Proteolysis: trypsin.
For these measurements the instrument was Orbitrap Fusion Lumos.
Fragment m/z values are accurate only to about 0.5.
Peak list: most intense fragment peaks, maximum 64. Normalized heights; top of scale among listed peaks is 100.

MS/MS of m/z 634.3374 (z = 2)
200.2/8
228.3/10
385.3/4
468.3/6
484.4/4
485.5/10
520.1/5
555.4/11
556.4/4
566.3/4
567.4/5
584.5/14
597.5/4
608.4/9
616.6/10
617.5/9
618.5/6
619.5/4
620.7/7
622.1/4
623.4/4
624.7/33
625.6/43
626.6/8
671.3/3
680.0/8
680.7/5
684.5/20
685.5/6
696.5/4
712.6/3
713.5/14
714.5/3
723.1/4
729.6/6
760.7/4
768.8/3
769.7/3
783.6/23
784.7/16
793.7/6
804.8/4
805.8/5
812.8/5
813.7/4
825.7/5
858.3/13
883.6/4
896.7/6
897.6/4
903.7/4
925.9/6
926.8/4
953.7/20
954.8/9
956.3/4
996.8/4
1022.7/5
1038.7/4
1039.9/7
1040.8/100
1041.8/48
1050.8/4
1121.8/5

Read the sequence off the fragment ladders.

Precursor record: m/z 634.3374 | charge 2+ | neutral mass 1266.660 Da.

y ions, from the C-terminus, starting at water plus a proton (19.018):
y ion 555.4: +536.4 = a stretch that the mass alone does not identify
y ion 684.5: +129.1 = E
y ion 783.6: +99.1 = V
y ion 896.7: +113.1 = L/I
y ion 953.7: +57.0 = G
y ion 1040.8: +87.1 = S
From the final y ion to the full peptide (MH+): 226.9 = maybe A + R, or K/Q + V, or L/I + N; order not shown

b series, reading in from the N-terminus, initial value a proton (1.007):
b2 228.3: +227.3 = maybe A + R, or K/Q + V, or L/I + N; order not shown
b ion 485.5: +257.2 = maybe A + W, or E + K/Q, or R + T; order not shown
b ion 584.5: +99.0 = V
b ion 713.5: +129.0 = E
b ion 903.7: +190.2 = maybe C + S; order not shown
b ion 1050.8: +147.1 = F
b ion 1121.8: +71.0 = A
Step from the last b ion to MH+ less water: 127.9 = K/Q

These steps get as far as <227.3>SGLVE<190.2>FA(K/Q), leaving the gaps open. Any L could be I.

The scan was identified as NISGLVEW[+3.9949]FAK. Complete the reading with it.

Gap 227.3 -> NI (227.127)
Gap 190.2 -> W[+3.9949] (190.074)
The peptide's calculated mass is 1266.661 Da.

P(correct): 0.90
Explained peaks: 1040.8 is y9, 1041.8 is y9 isotope, 625.6 is parent-18^2+, 783.6 is y6, 953.7 is y8, 684.5 is y5, 713.5 is b7, 584.5 is b6, 555.4 is y4, 485.5 is b5, 228.3 is b2, 954.8 is y8 isotope, 685.5 is y5 isotope, 896.7 is y7, 1121.8 is b10, 567.4 is b6-17, 556.4 is y4 isotope, 903.7 is b8, 696.5 is b7-17, 897.6 is y7 isotope, 1050.8 is b9, 714.5 is b7 isotope